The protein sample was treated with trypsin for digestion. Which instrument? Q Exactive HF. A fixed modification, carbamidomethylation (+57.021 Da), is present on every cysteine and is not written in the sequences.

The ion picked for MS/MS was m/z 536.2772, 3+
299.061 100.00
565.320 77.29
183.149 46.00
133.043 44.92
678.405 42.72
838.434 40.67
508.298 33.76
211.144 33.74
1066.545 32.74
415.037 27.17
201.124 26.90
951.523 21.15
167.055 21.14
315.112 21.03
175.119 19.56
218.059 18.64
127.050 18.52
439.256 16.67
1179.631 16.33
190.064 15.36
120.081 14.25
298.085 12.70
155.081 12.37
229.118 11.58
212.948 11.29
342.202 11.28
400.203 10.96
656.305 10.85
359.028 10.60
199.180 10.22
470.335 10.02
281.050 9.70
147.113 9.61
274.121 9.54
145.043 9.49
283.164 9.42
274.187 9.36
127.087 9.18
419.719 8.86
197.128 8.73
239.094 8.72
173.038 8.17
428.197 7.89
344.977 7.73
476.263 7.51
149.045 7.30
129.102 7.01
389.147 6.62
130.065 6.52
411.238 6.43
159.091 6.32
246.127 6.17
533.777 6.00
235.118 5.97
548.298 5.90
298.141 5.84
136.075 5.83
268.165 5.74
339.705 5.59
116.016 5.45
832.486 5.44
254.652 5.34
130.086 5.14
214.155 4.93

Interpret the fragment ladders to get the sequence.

Since the precursor at m/z 536.2772 has charge 3+, its neutral mass is 1605.810 Da.

Here is the y series, read from the C-terminus and starting from water plus a proton (19.018):
y1 175.119: +156.101 = R
y2 274.187: +99.068 = V
y4 508.298: +234.111 = a gap that fits A + Y, or F + S, or H + P (order open)
y5 565.320: +57.022 = G
y6 678.405: +113.085 = L/I
y7 838.434: +160.029 = C(+57.02)
y8 951.523: +113.089 = L/I
y9 1066.545: +115.022 = D
y10 1179.631: +113.086 = L/I
Subtracting the last y ion from MH+: 427.19 = a gap (residues unknown)

With a proton (1.007) as the starting point, the b ladder from the N-terminus reads:
b2 218.059: +217.052 = a gap that fits C(+57.02) + G (order open)
b3 315.112: +97.053 = P
b4 428.197: +113.085 = L/I
b6 656.305: +228.108 = a gap that fits D + L/I, or E + V, or M + P (order open)

Together the steps give (217.052 Da)PLLDLCLG(234.111 Da)VR, with each open stretch written as its mass. Any L could be I.

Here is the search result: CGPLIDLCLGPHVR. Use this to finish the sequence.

217.052: C(cam)G, 217.052 by calculation
234.111: PH, 234.112 by calculation
Its calculated mass is 1605.812 Da, and the precursor gives 1605.810.

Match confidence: 99%
Explained peaks: 127.087 -> int GP-CO | 133.043 -> a1 | 155.081 -> int GP | 175.119 -> y1 | 183.149 -> int PL-CO | 190.064 -> a2 | 201.124 -> int ID-CO | 211.144 -> int PL | 218.059 -> b2 | 229.118 -> int ID | 235.118 -> int PH | 246.127 -> int LC-CO | 254.652 -> y4++ | 268.165 -> int GPL | 274.121 -> int LC | 274.187 -> y2 | 283.164 -> y5++ | 315.112 -> b3 | 339.705 -> y6++ | 342.202 -> int LID | 389.147 -> int DLC | 400.203 -> a4 | 419.719 -> y7++ | 428.197 -> b4 | 439.256 -> int PLID | 476.263 -> y8++ | 508.298 -> y4 | 533.777 -> y9++ | 548.298 -> y5-NH3 | 565.320 -> y5 | 656.305 -> b6 | 678.405 -> y6 | 838.434 -> y7 | 951.523 -> y8 | 1066.545 -> y9 | 1179.631 -> y10